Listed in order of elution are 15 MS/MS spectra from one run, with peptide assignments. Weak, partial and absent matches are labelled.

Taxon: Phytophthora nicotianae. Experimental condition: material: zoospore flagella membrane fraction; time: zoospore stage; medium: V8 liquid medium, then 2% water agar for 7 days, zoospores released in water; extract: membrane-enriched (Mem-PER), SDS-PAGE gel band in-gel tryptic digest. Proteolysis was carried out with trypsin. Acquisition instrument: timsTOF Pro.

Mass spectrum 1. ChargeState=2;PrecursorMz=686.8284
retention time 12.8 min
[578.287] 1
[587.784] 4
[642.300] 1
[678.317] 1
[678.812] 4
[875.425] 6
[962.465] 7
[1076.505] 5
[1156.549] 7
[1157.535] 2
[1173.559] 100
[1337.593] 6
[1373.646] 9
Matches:
  AQPNSPSEWAASK: 90%
Mods: none | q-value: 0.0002 | Termini: one end was not made by the enzyme | Stretches of unproven order: A1-Q2, P6-K13
Peak assignments:
y11 1173.56
y9 962.47
y11-NH3 1156.55
y8 875.43
y10 1076.51
precursor-NH3++ 678.32
y12-H2O++ 642.30

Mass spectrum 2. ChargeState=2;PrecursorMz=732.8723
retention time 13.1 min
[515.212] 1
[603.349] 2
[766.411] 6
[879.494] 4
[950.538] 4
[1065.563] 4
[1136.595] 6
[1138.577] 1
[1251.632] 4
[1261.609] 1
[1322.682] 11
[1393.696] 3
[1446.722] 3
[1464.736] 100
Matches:
  AAADADALYKAGE[+14.0157]GK: 55%
  AAADADALYK[+14.0157]AGEGK: 35%
Positional isomers that this scan does not fully resolve.
Peak assignments under the best match:
precursor 1464.74
y13 1322.68
y7 766.41
y11 1136.60
y8 879.49
y9 950.54
y10 1065.56
y12 1251.63
y14 1393.70
y6 603.35
b6 515.21
b13 1261.61

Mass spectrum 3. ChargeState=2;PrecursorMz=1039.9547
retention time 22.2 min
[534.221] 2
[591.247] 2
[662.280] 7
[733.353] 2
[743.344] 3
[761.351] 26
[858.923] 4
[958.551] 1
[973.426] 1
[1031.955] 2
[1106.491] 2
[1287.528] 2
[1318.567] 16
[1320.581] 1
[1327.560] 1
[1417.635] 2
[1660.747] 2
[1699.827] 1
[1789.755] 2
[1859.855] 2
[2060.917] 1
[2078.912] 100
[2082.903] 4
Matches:
  AFAEN[+0.9840]GAVPDPNSTDNAEMK: 90%
Mods: deamidation on N5 | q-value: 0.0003 | Stretches of unproven order: A1-A3, P9-D10, P11-K20
Peak assignments:
precursor 2078.91
b8 761.35
y12 1318.57
b7 662.28
b8-H2O 743.34
y17 1789.76
y10 1106.49
a8 733.35
b5 534.22
y16 1660.75
b6 591.25
y13 1417.64
b10 973.43

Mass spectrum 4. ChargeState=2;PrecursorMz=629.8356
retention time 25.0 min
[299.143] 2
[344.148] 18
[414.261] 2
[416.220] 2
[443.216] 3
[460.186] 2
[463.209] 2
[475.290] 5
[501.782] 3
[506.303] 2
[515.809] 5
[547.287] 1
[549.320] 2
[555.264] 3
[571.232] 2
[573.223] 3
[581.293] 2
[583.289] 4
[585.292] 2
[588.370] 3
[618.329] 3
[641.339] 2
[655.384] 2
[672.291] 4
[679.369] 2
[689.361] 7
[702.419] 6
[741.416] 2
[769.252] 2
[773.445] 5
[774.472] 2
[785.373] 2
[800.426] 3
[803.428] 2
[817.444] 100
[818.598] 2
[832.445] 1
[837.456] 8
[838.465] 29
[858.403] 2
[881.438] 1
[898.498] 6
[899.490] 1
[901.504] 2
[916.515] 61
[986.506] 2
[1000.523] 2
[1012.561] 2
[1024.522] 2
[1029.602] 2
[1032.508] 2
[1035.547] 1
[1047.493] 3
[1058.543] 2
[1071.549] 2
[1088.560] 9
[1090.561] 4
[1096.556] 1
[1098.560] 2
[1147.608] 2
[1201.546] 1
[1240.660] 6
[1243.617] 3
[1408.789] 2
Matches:
  DDLVNNLGTVAK: 80%
Peak assignments:
b3 344.15
y7 702.42
y9-NH3 898.50
y5 475.29
b4 443.22
y6 588.37
y10-NH3++ 506.30

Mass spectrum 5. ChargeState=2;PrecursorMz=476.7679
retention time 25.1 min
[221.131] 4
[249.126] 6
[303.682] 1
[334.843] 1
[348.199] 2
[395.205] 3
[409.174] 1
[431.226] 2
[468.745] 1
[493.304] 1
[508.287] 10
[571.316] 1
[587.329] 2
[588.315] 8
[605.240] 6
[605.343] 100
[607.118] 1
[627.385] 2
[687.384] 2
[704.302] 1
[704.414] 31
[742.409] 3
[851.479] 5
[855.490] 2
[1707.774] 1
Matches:
  TFVYAVPR: 80%
Peak assignments:
y5 605.34
y6 704.41
y5-NH3 588.32
b2 249.13
y7 851.48
a2 221.13
y6-NH3 687.38
int. YAVP 431.23

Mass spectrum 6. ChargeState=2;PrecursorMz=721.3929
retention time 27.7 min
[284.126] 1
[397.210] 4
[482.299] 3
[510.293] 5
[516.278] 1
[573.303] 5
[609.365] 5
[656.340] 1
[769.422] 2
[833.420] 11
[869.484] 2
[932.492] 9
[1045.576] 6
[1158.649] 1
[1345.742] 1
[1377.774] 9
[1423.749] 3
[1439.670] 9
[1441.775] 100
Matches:
  PGELLVIM[+15.9949]GPSGAGK: 90%
Mods: oxidation on M8 | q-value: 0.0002 | Stretches of unproven order: P1-E3, I7-M8, P10-K15
Peak assignments:
precursor 1441.78
y9 833.42
y10 932.49
y11 1045.58
b5 510.29
y7 573.30
b6 609.37
b4 397.21
a5 482.30
y9-CH4SO 769.42
b8 869.48
y12 1158.65
b3 284.13
y8-CH4SO 656.34
y6 516.28

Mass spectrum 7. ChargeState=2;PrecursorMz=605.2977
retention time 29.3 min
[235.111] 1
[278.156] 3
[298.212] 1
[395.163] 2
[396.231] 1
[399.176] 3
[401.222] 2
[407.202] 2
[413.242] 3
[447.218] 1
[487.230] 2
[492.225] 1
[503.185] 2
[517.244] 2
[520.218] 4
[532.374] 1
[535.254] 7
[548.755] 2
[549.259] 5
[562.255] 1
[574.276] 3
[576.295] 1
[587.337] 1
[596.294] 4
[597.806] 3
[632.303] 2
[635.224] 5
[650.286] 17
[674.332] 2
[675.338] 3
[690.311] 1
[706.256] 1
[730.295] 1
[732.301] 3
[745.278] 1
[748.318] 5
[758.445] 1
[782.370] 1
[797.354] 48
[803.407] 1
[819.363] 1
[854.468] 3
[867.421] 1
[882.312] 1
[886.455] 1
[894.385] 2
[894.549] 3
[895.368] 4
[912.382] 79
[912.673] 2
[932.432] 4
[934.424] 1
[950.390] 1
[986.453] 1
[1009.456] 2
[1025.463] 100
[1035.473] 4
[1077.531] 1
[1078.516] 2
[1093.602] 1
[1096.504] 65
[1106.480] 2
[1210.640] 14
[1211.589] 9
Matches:
  IALDFDQEMK: 99%
Mods: none | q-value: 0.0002 | From protein: Actin-1 (L914_14321, W2IIE4) | Termini: one end was not made by the enzyme | Stretches of unproven order: M9-K10
Peak assignments:
y8 1025.46
y7 912.38
y9 1096.50
y6 797.35
y5 650.29
y4 535.25
b8 932.43
y7-NH3 895.37
precursor-H2O++ 596.29
y2 278.16
b6 675.34
b4 413.24
y6++ 399.18
y9++ 548.76
y3 407.20
y4-H2O 517.24
y7-H2O 894.39
b7 803.41
b3 298.21

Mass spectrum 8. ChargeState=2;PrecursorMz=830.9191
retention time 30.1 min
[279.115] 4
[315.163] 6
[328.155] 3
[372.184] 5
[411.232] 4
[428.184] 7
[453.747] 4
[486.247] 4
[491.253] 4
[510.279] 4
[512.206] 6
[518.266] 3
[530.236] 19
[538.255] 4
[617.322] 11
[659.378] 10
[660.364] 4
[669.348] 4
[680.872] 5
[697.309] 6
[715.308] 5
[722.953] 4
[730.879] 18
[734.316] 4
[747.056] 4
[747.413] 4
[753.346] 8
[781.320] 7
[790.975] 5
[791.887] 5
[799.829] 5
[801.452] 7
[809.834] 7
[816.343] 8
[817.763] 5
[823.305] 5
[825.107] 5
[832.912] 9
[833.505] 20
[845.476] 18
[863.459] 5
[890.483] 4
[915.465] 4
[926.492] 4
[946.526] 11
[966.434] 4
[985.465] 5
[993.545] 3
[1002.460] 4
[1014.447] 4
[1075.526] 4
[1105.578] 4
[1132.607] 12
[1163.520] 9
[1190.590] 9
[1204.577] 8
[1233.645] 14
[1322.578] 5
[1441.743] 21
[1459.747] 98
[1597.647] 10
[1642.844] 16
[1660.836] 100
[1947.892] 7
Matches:
  SNPETWTSVGQDVLK: 90%
Mods: none | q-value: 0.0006 | Termini: one end was not made by the enzyme | Stretches of unproven order: S1-N2, P3-E4, S8-V9, G10-K15
Peak assignments:
precursor 1660.84
y13 1459.75
y13-H2O 1441.74
y8 845.48
y11 1233.65
y10 1132.61
y9 946.53
y11++ 617.32
y6 659.38
b7 816.34
b4 428.18
b5-NH3 512.21
b6 715.31
b9 1002.46

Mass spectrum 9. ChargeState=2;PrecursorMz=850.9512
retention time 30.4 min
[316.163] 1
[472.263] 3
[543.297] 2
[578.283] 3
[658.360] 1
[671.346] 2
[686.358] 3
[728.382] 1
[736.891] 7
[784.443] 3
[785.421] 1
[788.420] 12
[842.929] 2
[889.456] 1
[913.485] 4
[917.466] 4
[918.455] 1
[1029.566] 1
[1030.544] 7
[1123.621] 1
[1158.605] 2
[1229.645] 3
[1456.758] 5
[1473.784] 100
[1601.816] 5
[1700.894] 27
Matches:
  VQPFAQLQ[+0.9840]PITDSQK: 99%
Mods: deamidation on Q8 | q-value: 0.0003 | Stretches of unproven order: P3-F4, P9-I10, T11-K15
Peak assignments:
y13 1473.78
precursor 1700.89
y7 788.42
y9 1030.54
y13-NH3 1456.76
y14 1601.82
y8 917.47
b8 913.49
int. PFAQLQ[+0.9840] 686.36
y11 1229.65
b7 784.44
y5 578.28
b4 472.26
b6 671.35
y10 1158.61
b5 543.30
b10 1123.62
y13-H2O++ 728.38

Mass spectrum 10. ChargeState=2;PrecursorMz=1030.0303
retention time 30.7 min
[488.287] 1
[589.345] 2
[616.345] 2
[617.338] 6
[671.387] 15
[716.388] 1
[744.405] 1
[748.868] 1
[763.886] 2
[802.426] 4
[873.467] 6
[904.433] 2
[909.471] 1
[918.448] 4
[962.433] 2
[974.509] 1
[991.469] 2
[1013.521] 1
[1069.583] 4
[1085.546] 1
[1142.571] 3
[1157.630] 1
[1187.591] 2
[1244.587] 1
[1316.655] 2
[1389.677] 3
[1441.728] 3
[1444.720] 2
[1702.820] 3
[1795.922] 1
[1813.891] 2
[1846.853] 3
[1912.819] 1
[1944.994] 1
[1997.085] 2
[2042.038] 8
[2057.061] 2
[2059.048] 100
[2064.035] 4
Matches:
  EILNFPTTGPAPSSEEIQK picked at isotope +1: 60%
Peak assignments:
b5 617.34
y11 1142.57
y14 1441.73
y16 1702.82
y10 1085.55

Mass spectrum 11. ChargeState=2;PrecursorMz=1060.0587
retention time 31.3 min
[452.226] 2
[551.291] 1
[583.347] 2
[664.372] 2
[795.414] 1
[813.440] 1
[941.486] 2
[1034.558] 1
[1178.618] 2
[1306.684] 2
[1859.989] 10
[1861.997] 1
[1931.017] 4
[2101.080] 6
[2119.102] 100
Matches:
  TSAPLLTEQGSGAEILVTGM[+15.9949]K: 90%
Mods: oxidation on M20 | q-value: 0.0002 | From protein: ATP synthase subunit beta (AM587_10013144, W2GK80) | Termini: one end was not made by the enzyme | Stretches of unproven order: T1-S2, P4-L6, T7-E8, G10-S11, G12-I15, T18-K21
Peak assignments:
precursor 2119.10
y18 1859.99
y19 1931.02
b6 583.35
y4 452.23
y12 1178.62
y6 664.37
b9 941.49
y13 1306.68
b8 813.44
y10 1034.56
b8-H2O 795.41
y5 551.29

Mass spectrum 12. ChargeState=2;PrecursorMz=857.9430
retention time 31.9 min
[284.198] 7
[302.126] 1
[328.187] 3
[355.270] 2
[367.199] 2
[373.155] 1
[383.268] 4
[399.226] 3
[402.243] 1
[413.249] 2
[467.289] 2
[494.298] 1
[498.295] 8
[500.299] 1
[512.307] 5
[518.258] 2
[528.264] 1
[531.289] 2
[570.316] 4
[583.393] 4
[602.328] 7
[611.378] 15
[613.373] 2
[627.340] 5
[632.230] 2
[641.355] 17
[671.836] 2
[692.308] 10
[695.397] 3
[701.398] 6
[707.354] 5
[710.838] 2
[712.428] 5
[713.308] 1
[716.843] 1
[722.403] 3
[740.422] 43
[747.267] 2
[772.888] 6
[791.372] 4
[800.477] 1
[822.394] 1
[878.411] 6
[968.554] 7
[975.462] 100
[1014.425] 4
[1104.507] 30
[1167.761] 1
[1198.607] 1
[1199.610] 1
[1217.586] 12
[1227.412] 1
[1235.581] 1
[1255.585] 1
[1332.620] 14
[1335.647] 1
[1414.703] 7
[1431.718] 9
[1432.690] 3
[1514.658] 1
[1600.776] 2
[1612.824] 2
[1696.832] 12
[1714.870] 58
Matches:
  AVLVDLEPSVC[+71.0371]DEVR: 90%
Mods: propionamide on C11 | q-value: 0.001 | Stretches of unproven order: A1-V2, D12-R15
Peak assignments:
y8 975.46
precursor 1714.87
b7 740.42
y9 1104.51
b6 611.38
y11 1332.62
y10 1217.59
y5 692.31
b5 498.30
b3 284.20
y13++ 772.89
y7 878.41
a7 712.43
y6 791.37
b4 383.27
b7-H2O 722.40
int. LVD 328.19
a4 355.27
y4 518.26

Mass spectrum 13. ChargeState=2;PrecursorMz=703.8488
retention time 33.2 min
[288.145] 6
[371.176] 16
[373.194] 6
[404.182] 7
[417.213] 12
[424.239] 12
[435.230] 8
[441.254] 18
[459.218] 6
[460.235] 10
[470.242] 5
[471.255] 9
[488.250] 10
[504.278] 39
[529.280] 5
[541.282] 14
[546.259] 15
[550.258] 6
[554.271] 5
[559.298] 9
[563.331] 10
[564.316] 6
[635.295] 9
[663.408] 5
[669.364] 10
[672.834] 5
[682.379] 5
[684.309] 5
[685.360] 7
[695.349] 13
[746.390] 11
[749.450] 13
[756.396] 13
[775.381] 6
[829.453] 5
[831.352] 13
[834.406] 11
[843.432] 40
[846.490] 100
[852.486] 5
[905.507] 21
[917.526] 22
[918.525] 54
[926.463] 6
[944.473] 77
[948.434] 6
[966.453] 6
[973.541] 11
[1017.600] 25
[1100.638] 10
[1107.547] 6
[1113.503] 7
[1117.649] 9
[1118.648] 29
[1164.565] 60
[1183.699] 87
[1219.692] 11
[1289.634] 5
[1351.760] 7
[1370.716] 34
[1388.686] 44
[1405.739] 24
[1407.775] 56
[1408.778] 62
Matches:
  ELGYTSSQ[+0.9840]VFKF: 98%
Mods: deamidation on Q8 | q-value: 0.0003 | Stretches of unproven order: E1-L2, Q8-V9, K11-F12
Peak assignments:
y8 944.47
y10 1164.57
y7 843.43
y3 441.25
b5-H2O 546.26
y6 756.40
precursor-NH3++ 695.35
y5 669.36
b10 1113.50
b9-H2O 948.43
y9 1107.55
y8-H2O 926.46
b9 966.45
y9++ 554.27

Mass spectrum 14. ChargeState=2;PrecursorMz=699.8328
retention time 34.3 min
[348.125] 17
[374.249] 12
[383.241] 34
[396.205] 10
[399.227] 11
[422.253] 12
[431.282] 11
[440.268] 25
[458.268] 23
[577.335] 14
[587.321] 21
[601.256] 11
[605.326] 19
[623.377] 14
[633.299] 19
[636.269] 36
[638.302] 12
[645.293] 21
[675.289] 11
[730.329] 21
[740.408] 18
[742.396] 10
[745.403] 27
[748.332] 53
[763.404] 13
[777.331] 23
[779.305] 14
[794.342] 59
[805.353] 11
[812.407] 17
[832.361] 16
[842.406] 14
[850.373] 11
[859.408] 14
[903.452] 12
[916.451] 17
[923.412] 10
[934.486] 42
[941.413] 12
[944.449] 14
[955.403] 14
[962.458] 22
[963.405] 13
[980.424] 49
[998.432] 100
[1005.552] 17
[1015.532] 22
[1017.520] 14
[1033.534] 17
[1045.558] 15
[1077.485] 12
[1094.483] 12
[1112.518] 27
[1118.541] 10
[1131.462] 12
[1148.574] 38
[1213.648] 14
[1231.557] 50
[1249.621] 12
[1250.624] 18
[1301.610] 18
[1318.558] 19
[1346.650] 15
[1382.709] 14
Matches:
  SVTIGFGTNGVDTM: 99%
Mods: none | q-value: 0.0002 | Termini: one end was not made by the enzyme | Stretches of unproven order: S1-I4, G7-T8, N9-G10
Peak assignments:
y10 998.43
y8 794.34
y10-H2O 980.42
b10 934.49
b12 1148.57
y6 636.27
b8-H2O 745.40
b5 458.27
b11-H2O 1015.53
b6-H2O 587.32
b6 605.33
b13 isotope 1250.62
b11 1033.53
y3-H2O 348.13
b10-H2O 916.45
a6 577.34
b8 763.40
y11-NH3 1094.48
y9 941.41
b13 1249.62
y9-H2O 923.41

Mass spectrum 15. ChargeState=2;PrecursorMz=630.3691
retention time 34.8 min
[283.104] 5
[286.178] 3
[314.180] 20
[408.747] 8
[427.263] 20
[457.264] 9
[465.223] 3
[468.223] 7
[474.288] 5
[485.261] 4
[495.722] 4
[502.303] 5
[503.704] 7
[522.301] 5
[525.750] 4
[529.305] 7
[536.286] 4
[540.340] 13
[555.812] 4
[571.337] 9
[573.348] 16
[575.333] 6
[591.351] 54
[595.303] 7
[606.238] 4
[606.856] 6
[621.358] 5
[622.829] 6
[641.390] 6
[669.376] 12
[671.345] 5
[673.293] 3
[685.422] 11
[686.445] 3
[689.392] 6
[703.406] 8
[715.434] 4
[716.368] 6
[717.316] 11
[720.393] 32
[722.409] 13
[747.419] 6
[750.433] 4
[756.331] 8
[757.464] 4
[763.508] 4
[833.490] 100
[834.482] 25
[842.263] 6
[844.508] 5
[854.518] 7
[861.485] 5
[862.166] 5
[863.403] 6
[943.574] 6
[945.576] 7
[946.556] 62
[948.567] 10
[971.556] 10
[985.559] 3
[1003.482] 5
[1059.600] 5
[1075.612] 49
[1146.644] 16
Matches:
  LAELLEPSIFK: 99%
Mods: none | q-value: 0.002 | Termini: one end was not made by the enzyme | Stretches of unproven order: P7-K11
Peak assignments:
y7 833.49
y8 946.56
y5 591.35
y9 1075.61
y6 720.39
b4 427.26
y10 1146.64
y5-H2O 573.35
b5 540.34
b6 669.38
y9-H2O++ 529.31
a6 641.39
precursor-H2O++ 621.36
int. ELLE 485.26
a3 286.18